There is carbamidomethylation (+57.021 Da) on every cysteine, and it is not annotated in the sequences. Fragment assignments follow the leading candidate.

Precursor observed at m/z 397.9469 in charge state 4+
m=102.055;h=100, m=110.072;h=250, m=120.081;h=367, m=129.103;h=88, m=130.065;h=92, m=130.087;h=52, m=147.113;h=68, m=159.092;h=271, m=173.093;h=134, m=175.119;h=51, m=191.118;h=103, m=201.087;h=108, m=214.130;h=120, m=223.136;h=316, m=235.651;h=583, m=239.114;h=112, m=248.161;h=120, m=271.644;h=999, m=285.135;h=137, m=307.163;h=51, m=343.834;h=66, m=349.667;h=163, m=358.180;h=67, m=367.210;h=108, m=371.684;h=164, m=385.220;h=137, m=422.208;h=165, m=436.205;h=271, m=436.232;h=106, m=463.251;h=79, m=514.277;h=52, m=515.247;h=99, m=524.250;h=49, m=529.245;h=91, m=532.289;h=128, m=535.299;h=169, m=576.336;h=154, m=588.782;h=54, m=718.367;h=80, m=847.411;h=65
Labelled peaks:
147.113: y1 +K
248.161: y2 +T
385.220: y3 +H
532.289: y4 +F
718.367: y5 +W
847.411: y6 +E
524.250: y8++ +AE
214.130: b3++ +NRR
271.644: b4++ +D
307.163: b5++ +A
371.684: b6++ +E
436.205: b7++ +E
529.245: b8++ +W
129.103: y1-H2O
130.087: y1-NH3
367.210: y3-H2O
514.277: y4-H2O
515.247: y8-H2O++
173.093: int(AE-CO)
201.087: int(AE)
239.114: int(HT)
285.135: int(FH)
102.055: Imm-E
110.072: Imm-H
120.081: Imm-F
159.092: Imm-W
Best match: NRRDAEEWFHTK
Reliability: 0.99
Modifications: none; Molecular formula: C69H101N23O21; Bond coverage: 9 of 11; From protein: Keratin, type I cytoskeletal 13 (KRT13, P13646); Residues: 288-299; Protein's organism: Homo sapiens; Precursor neutral mass: 1587.758 Da; Order taken from the database: N1-R3

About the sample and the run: Taxon: Homo sapiens. Conditions of this sample: material: stimulated saliva; extract: LysC and trypsin digest; method: nano-LC C18 reversed phase, Q Exactive HF, top12 DDA HCD. Digestion protease: trypsin. Fragmentation technique: HCD.